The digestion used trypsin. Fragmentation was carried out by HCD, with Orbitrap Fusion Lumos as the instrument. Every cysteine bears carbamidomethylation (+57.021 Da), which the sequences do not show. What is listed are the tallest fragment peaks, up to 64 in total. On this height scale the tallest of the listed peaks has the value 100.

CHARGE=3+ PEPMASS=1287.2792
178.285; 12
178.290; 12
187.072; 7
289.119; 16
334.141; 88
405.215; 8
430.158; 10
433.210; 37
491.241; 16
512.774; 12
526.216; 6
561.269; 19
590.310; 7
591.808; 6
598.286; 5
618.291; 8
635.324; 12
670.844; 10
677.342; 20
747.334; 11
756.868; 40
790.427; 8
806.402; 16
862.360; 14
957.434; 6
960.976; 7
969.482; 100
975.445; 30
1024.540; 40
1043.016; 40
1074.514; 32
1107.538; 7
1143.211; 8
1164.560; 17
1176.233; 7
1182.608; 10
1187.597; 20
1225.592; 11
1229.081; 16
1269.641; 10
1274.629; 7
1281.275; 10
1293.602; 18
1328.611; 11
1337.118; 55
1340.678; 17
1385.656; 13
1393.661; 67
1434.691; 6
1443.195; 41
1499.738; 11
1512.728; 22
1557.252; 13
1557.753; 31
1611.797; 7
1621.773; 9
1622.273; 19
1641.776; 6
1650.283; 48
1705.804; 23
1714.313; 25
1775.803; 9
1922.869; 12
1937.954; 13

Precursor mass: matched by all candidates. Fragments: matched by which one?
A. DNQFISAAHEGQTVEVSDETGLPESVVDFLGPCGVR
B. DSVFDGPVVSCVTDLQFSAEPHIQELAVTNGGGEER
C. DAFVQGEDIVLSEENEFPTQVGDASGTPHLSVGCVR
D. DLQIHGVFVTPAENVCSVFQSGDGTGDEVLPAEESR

Option C, DAFVQGEDIVLSEENEFPTQVGDASGTPHLSVGCVR. The matched b and y ions number 4 for A, 2 for B, 44 for C and 0 for D.

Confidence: confident
Ions assigned:
m/z 491.241: y4
m/z 590.310: y5
m/z 677.342: y6
m/z 790.427: y7
m/z 1024.540: y9
m/z 512.774: y9²⁺
m/z 1182.608: y11
m/z 591.808: y11²⁺
m/z 1269.641: y12
m/z 635.324: y12²⁺
m/z 1340.678: y13
m/z 670.844: y13²⁺
m/z 1512.728: y15
m/z 756.868: y15²⁺
m/z 1611.797: y16
m/z 806.402: y16²⁺
m/z 1937.954: y19
m/z 969.482: y19²⁺
m/z 1043.016: y20²⁺
m/z 1107.538: y21²⁺
m/z 1164.560: y22²⁺
m/z 1229.081: y23²⁺
m/z 1293.602: y24²⁺
m/z 1337.118: y25²⁺
m/z 1393.661: y26²⁺
m/z 1443.195: y27²⁺
m/z 1499.738: y28²⁺
m/z 1557.252: y29²⁺
m/z 1621.773: y30²⁺
m/z 1650.283: y31²⁺
m/z 1714.313: y32²⁺
m/z 1176.233: y33³⁺
m/z 187.072: b2
m/z 334.141: b3
m/z 433.210: b4
m/z 561.269: b5
m/z 618.291: b6
m/z 747.334: b7
m/z 862.360: b8
m/z 975.445: b9
m/z 1074.514: b10
m/z 1187.597: b11
m/z 1274.629: b12
m/z 1775.803: b16
m/z 1922.869: b17
m/z 960.976: y19-NH3²⁺
m/z 1328.611: y25-NH3²⁺
m/z 1434.691: y27-NH3²⁺
m/z 1641.776: y31-NH3²⁺
m/z 1705.804: y32-NH3²⁺
m/z 957.434: b9-H2O
m/z 1385.656: b13-H2O
m/z 405.215: a4
m/z 1281.275: precursor-H2O³⁺
m/z 430.158: int(QGED)
m/z 598.286: int(PTQVGD)
m/z 1557.753: y29²⁺ 13C
m/z 1622.273: y30²⁺ 13C